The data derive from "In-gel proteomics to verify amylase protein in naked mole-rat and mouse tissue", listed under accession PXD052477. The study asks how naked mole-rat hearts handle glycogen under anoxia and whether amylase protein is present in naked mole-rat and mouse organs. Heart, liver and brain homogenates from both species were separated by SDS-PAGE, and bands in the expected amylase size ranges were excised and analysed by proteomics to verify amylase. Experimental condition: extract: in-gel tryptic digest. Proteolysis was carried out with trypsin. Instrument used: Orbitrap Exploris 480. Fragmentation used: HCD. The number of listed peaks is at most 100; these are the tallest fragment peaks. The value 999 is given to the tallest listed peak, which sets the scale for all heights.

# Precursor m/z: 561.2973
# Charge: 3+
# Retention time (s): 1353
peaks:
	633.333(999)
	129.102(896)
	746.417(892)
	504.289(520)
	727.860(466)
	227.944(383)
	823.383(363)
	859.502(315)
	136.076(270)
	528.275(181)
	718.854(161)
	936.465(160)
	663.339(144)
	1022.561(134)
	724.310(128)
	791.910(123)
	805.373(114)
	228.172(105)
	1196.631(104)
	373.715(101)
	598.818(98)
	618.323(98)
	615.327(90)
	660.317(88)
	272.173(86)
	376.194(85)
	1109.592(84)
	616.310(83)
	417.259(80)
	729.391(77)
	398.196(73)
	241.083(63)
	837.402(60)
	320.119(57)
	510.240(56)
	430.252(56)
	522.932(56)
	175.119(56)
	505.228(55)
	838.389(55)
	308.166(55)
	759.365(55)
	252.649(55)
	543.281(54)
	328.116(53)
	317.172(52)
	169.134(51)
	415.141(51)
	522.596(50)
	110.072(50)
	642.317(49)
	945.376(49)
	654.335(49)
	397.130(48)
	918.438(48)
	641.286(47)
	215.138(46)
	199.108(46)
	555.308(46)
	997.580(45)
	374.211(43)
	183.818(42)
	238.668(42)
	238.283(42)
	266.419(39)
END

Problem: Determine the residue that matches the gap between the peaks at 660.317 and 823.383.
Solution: Observed 163.066, residue mass 163.063, matched to tyrosine (Y).

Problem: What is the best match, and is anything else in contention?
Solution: VKEESSYLLESNRK
Reliability: very strong

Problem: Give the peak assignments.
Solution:
y3 +NRK	417.259
y4 +S	504.289
y4^2	252.649
y5 +E	633.333
y5^2	317.172
y6 +L	746.417
y6^2	373.715
y7 +L	859.502
y7^2	430.252
y8 +Y	1022.561
y9 +S	1109.592
y9^2	555.308
y10 +S	1196.631
y10^2	598.818
y11^2 +E	663.339
y12^2 +E	727.860
y13^2 +K	791.910
y13^3	528.275
b2 +VK	228.172
b6	660.317
b7 +Y	823.383
b8 +L	936.465
y1-H2O	129.102
y5-H2O	615.327
y5-NH3	616.310
y5-H2O^2	308.166
y6-NH3	729.391
y11-H2O^2	654.335
y12-H2O^2	718.854
b6-H2O	642.317
b7-H2O	805.373
imm(Y)	136.076